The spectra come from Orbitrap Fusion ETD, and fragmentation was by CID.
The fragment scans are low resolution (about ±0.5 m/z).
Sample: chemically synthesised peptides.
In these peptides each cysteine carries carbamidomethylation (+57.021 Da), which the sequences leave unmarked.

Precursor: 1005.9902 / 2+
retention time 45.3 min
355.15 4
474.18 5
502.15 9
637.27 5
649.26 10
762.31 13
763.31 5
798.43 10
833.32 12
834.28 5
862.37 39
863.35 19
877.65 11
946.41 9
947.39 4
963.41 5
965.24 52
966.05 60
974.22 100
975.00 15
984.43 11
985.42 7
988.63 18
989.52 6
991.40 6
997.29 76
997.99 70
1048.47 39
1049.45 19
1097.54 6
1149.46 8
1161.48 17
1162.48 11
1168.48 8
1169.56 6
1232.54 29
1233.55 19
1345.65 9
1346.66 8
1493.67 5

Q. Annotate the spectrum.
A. 997.29 parent-H2O^2+; 862.37 y6; 1048.47 y8; 1232.54 y10; 863.35 y6 13C; 1233.55 y10 13C; 1049.45 y8 13C; 1161.48 y9; 762.31 b6-NH3; 833.32 b7-NH3; 1162.48 y9 13C; 877.65 y14^2+; 649.26 b5-NH3; 1345.65 y11; 946.41 b8-NH3; 502.15 b4-NH3; 1346.66 y11 13C; 1149.46 b10; 991.40 y7; 834.28 b7-NH3 13C; 763.31 b6-NH3 13C; 963.41 b8; 637.27 y4; 947.39 b8-NH3 13C; 355.15 b3-NH3

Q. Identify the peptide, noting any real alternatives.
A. QENFFIALGEPKWM[Oxidation]ER (0.98)

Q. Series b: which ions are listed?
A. b8 and b10.